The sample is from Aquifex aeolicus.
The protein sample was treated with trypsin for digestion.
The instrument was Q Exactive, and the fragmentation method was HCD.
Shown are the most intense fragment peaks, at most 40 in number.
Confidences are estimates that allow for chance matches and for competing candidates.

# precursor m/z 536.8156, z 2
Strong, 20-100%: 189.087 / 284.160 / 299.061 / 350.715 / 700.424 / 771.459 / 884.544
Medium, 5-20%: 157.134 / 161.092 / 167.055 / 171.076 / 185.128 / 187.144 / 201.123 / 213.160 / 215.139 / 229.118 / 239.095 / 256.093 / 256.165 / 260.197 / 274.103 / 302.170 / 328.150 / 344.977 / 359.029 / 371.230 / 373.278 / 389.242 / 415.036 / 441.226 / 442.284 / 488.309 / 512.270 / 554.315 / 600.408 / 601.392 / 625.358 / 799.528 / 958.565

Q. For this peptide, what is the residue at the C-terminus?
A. Lysine, written K.

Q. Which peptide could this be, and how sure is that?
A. STIAPTELLK
Chance of being right: 99%

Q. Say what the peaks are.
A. 157.134 int(IA-CO), 161.092 a2, 171.076 b2-H2O, 185.128 int(IA), 187.144 int(TI-CO), 189.087 b2, 215.139 int(TI), 260.197 y2, 284.160 b3-H2O, 302.170 b3, 328.150 int(PTE), 350.715 y6^2, 373.278 y3, 554.315 int(PTELL), 700.424 y6, 771.459 y7, 884.544 y8

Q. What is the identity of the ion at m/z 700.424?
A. mz=700.424; ion=y6; description=the last 6 residues (PTELLK), charge 1+

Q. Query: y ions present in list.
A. y2, y3, y6, y7 and y8.

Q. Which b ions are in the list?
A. b2 and b3.

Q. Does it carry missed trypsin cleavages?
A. There are none.